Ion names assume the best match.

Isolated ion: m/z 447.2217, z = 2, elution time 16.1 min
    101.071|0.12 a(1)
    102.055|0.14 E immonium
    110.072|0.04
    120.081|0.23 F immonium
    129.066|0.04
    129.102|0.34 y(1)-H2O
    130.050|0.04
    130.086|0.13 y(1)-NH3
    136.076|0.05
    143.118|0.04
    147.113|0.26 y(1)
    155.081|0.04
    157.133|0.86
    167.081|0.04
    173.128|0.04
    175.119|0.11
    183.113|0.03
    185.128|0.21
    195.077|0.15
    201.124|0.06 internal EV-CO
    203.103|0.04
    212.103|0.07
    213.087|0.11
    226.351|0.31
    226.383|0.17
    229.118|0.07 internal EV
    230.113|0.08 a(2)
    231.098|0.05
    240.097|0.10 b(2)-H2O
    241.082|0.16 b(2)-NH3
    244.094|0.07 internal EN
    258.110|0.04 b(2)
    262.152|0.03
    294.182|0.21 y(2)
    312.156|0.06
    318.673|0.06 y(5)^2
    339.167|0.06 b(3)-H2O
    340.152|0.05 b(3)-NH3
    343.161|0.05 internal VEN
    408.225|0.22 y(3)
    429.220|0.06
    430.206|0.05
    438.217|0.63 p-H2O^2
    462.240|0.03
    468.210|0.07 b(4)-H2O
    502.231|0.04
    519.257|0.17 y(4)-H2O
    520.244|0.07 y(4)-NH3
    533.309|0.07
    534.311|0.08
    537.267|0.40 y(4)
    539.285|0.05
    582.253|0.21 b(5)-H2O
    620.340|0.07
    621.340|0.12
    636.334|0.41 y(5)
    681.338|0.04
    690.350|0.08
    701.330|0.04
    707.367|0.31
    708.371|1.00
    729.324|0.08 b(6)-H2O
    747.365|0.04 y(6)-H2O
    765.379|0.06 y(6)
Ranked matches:
- QEVENFK | 0.99
Chemical formula: C39H60N10O14 | Calculated mass: 892.4290 Da | Bonds covered: 6 of 6 | Measured neutral mass: 892.429 Da

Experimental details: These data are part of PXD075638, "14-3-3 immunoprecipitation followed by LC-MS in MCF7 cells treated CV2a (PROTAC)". Species sampled: Homo sapiens. Sample details: strain: MCF7; material: cells; extract: pan-14-3-3 immunoprecipitation. Protease for the digest: trypsin. Fragmentation was carried out by HCD, with Orbitrap Exploris 480 as the instrument.